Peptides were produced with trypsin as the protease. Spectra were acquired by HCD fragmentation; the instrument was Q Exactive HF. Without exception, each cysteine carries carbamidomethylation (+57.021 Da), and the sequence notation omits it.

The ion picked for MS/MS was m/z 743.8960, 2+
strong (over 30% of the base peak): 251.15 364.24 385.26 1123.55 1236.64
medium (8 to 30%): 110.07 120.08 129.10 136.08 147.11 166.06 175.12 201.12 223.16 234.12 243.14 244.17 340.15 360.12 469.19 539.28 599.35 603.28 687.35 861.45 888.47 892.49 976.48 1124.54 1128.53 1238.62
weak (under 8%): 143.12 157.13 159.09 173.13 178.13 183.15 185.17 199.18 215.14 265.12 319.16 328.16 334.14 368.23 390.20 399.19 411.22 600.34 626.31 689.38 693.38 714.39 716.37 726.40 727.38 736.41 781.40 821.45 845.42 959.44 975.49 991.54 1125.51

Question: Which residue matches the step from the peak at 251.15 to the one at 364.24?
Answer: The gap comes to 113.09. The residue that fits is leucine or isoleucine (L/I), residue mass 113.08.

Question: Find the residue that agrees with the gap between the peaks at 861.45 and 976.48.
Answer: With a residue mass of 115.03, aspartate (D) matches the gap of 115.03.

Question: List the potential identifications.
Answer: LHIFDFDVDPLR
Confidence: 0.99

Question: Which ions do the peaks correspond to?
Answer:
b2	251.15
y3	385.26
b3	364.24
y9	1123.55
y10	1236.64
imm(F)	120.08
y1	175.12
a2	223.16
imm(H)	110.07
y7	861.45
y8	976.48
y5	599.35
y11(2+)	687.35
y6	714.39
y3-NH3	368.23